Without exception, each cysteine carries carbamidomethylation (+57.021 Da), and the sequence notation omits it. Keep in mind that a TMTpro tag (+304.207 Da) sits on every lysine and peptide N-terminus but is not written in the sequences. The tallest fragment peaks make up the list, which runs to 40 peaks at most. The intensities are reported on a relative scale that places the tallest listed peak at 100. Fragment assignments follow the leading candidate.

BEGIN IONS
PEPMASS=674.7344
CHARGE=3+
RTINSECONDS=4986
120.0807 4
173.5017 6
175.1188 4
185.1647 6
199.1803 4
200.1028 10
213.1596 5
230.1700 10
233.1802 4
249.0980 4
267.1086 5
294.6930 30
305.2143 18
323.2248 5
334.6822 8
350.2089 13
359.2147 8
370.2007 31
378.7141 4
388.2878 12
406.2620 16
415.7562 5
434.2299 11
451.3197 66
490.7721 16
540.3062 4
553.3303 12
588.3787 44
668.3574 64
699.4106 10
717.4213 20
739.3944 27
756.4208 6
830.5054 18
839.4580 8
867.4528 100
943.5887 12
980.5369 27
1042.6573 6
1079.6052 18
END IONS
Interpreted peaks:
m/z 451.32: y1+
m/z 588.38: y2+
m/z 294.69: y2++
m/z 717.42: y3+
m/z 359.21: y3++
m/z 830.51: y4+
m/z 415.76: y4++
m/z 943.59: y5+
m/z 1042.66: y6+
m/z 406.26: b1+
m/z 553.33: b2+
m/z 668.36: b3+
m/z 739.39: b4+
m/z 867.45: b5+
m/z 980.54: b6+
m/z 1079.61: b7+
m/z 699.41: y3-H2O+
m/z 350.21: y3-H2O++
m/z 839.46: a5+
m/z 185.16: int. IV-CO
m/z 200.10: int. AQ
m/z 213.16: int. IV
m/z 249.10: int. EH-H2O
m/z 267.11: int. EH
m/z 120.08: immonium F
m/z 305.21: cleaved tag
First choice: TFDAQIVIIEHK
ID confidence: 99%
Also possible: none
Modifications: only the fixed ones | Calculated monoisotopic mass: 2021.1807 Da | Precursor error: +0.4 ppm | Bond coverage: 11 of 11

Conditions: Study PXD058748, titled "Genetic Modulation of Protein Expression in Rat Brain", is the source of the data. The origin of the sample is Rattus norvegicus. Proteolysis: trypsin. Measured on Orbitrap Fusion (HCD).